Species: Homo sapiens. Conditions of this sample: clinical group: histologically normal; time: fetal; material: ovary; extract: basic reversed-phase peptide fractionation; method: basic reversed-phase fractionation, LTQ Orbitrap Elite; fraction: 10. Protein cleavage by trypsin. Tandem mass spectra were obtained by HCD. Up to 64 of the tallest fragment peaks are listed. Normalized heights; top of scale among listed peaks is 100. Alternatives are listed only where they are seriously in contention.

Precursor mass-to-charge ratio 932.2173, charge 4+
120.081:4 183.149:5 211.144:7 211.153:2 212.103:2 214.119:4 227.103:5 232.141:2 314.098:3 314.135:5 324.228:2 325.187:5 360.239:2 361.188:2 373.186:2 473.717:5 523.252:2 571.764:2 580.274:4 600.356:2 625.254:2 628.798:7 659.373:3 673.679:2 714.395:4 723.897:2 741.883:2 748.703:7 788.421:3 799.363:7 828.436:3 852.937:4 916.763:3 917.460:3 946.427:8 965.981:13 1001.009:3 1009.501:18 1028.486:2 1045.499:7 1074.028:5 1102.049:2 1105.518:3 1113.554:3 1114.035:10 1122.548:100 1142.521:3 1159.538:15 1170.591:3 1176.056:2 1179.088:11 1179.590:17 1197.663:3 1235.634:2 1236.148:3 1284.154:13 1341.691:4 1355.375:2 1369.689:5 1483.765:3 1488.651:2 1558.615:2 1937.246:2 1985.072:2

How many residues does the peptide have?
33 amino acid residues.

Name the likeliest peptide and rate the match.
DSENKGPAFVNPLIPESPEEEELFRQGELNKGR
ID confidence: 99%

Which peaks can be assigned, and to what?
232.141 [y2] | 360.239 [y3] | 659.373 [y11²⁺] | 723.897 [y12²⁺] | 788.421 [y13²⁺] | 852.937 [y14²⁺] | 917.460 [y15²⁺] | 965.981 [y16²⁺] | 1009.501 [y17²⁺] | 1074.028 [y18²⁺] | 1122.548 [y19²⁺] | 748.703 [y19³⁺] | 1179.088 [y20²⁺] | 1235.634 [y21²⁺] | 1284.154 [y22²⁺] | 799.363 [b8] | 946.427 [b9] | 473.717 [b9²⁺] | 1045.499 [b10] | 523.252 [b10²⁺] | 1159.538 [b11] | 580.274 [b11²⁺] | 628.798 [b12²⁺] | 1369.689 [b13] | 741.883 [b14²⁺] | 1113.554 [y19-H2O²⁺] | 1114.035 [y19-NH3²⁺] | 1170.591 [y20-NH3²⁺] | 314.098 [b3-H2O] | 1142.521 [b11-NH3] | 571.764 [b11-NH3²⁺] | 183.149 [int PL-CO] | 211.144 [int PL] | 212.103 [int NP] | 214.119 [int VN] | 227.103 [int PE] | 314.135 [int PES] | 324.228 [int PLI] | 325.187 [int NPL] | 361.188 [int FVN] | 373.186 [int GPAF] | 120.081 [imm F] | 1179.590 [y20²⁺ M+1]

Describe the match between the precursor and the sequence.
Since the calculated m/z is 932.2156, the error works out to +1.8 ppm.

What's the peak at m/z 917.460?
The ion at m/z 917.460 is y15²⁺, corresponding to the last 15 residues (EEEELFRQGELNKGR), charge 2+.

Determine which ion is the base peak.
m/z 1122.548 is due to y19²⁺, that is, the last 19 residues (PESPEEEELFRQGELNKGR), charge 2+.